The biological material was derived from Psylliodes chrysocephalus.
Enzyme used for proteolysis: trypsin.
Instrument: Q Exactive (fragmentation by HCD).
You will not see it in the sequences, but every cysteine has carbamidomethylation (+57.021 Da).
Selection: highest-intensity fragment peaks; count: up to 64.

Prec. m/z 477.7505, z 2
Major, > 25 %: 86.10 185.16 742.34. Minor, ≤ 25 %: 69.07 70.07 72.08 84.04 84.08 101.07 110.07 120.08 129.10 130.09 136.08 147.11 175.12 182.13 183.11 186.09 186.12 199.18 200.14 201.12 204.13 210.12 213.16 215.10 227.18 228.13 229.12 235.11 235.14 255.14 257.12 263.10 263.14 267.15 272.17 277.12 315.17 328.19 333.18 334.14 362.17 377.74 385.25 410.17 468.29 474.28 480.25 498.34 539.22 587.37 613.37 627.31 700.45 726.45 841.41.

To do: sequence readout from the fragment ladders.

Precursor (2+) at m/z 477.7505: neutral mass 953.486 Da.

The y-ion series, read from the C-terminus, with a start of 19.018 (water plus a proton):
y1 147.11: +128.09 = K
y2 204.13: +57.02 = G
y3 333.18: +129.05 = E
y4 480.25: +147.07 = F
y5 627.31: +147.06 = F
y6 742.34: +115.03 = D
y7 841.41: +99.07 = V
The whole peptide (MH+) lies 113.08 above the last y ion, matching L/I

b ladder (N-terminus first), start = proton (1.007):
b2 213.16: +212.15 = maybe L/I + V; order not shown
b3 328.19: +115.03 = D

Peptide matched to the spectrum: IVDFFEGK, computed mass 953.486 Da. Note that the steps do not separate L from I.

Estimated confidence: 99%
Fragment ions:
72.08	immonium V
84.04	immonium E-H2O
84.08	immonium K-NH3
86.10	immonium L/I
120.08	immonium F
129.10	y1-H2O
130.09	y1-NH3
147.11	y1
185.16	a2
186.12	y2-H2O
204.13	y2
213.16	b2
215.10	int(VD)
235.11	int(DF-CO)
263.10	int(DF)
277.12	int(FE)
315.17	y3-H2O
328.19	b3
333.18	y3
334.14	int(FEG)
362.17	int(VDF)
410.17	int(DFF)
480.25	y4
539.22	int(DFFE)
627.31	y5
742.34	y6
841.41	y7